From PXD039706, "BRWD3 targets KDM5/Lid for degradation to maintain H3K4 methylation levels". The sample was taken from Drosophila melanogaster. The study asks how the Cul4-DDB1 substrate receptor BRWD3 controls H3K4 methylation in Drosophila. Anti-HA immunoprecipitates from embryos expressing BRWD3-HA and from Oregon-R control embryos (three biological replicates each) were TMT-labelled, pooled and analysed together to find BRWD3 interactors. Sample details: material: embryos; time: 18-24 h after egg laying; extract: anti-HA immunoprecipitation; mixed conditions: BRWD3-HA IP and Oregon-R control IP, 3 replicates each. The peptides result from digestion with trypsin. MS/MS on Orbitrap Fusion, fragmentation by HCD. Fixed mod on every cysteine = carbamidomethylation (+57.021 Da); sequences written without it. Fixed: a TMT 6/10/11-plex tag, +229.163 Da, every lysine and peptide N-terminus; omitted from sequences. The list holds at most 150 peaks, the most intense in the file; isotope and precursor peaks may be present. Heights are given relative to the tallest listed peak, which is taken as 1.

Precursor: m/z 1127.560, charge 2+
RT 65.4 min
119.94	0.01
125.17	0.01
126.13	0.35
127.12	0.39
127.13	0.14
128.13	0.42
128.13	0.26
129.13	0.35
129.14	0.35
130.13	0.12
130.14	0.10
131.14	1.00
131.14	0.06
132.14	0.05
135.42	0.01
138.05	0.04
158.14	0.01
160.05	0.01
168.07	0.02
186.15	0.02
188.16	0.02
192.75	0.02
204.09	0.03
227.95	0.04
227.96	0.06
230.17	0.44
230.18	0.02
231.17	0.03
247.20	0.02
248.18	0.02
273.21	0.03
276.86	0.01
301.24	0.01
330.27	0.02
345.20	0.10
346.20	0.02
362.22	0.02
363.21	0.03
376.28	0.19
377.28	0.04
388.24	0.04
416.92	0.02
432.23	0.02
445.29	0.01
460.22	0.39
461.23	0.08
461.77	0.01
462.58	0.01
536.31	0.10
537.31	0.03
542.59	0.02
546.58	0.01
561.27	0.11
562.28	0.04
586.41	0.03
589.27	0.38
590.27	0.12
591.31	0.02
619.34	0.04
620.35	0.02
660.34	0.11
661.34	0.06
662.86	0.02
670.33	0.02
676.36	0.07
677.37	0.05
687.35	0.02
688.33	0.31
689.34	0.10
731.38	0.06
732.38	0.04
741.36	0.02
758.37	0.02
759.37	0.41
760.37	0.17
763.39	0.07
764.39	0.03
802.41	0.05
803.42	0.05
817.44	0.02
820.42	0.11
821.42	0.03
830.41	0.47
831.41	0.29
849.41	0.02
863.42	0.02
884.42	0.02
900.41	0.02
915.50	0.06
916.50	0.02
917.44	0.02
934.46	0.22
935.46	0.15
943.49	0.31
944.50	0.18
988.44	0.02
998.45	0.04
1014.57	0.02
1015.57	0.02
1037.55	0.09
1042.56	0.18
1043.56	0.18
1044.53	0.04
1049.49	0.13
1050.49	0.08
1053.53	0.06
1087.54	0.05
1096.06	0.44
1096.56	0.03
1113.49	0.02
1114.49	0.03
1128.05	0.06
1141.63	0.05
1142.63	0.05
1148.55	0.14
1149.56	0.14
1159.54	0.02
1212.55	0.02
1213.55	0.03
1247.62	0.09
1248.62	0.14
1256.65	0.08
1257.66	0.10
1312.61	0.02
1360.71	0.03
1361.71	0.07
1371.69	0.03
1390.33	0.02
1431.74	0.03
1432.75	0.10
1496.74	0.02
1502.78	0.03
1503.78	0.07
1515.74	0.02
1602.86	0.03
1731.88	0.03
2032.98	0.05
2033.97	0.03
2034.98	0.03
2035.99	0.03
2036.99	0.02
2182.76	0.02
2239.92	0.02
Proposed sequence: DDEVAALVVDNGSGM[Oxidation]CK
Chance of being right: 99%
Alternative assignments: none close
Mods: oxidation on M15; Molecular formula: C87[13C]8H158N22[15N]2O34S2; Calculated mass: 2253.1023 Da; Matched intensity: 82%; Bond coverage: 13 of 16; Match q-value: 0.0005; Specificity: one end was not made by the enzyme; Order taken from the database: G12-M15
Matched peaks:
reporter ion: 131.14
b6: 830.41
intact tag: 230.17
reporter ion: 128.13
b5: 759.37
b2: 460.22
reporter ion: 127.12
b3: 589.27
reporter ion: 129.13
reporter ion: 126.13
reporter ion: 129.14
b7: 943.49
b4: 688.33
b6 isotope: 831.41
reporter ion: 128.13
y7-CH4SO: 934.46
y1: 376.28
b8 isotope: 1043.56
b7 isotope: 944.50
b8: 1042.56
b5 isotope: 760.37
y7-CH4SO isotope: 935.46
y9-CH4SO: 1148.55
reporter ion: 127.13
y9-CH4SO isotope: 1149.56
y8-CH4SO: 1049.49
b3 isotope: 590.27
reporter ion: 130.13
a4: 660.34
y6-CH4SO: 820.42
a3: 561.27
b10 isotope: 1257.66
b1: 345.20
b4 isotope: 689.34
y2: 536.31
reporter ion: 130.14
y10-CH4SO: 1247.62
b2 isotope: 461.23
y8-CH4SO isotope: 1050.49
b10: 1256.65
y5-CH4SO: 763.39
y4-CH4SO: 676.36
a7: 915.50
a5: 731.38
reporter ion: 131.14
a4 isotope: 661.34
a6 isotope: 803.42
a6: 802.41
reporter ion isotope: 132.14
b9 isotope: 1142.63
y4-CH4SO isotope: 677.37
b9: 1141.63
a3 isotope: 562.28
y1 isotope: 377.28
y3-CH4SO: 619.34
y7: 998.45
a5 isotope: 732.38
y12-CH4SO: 1431.74
y2 isotope: 537.31
y11-CH4SO: 1360.71
y13-CH4SO: 1502.78
y8 isotope: 1114.49
y5-CH4SO isotope: 764.39
intact tag isotope: 231.17
y6-CH4SO isotope: 821.42
a7 isotope: 916.50
y6: 884.42
b1 isotope: 346.20
b13-H2O: 1496.74
y8: 1113.49
y9: 1212.55
y3-CH4SO isotope: 620.35
a2: 432.23
b5-H2O: 741.36
a8: 1014.57
b4-H2O: 670.33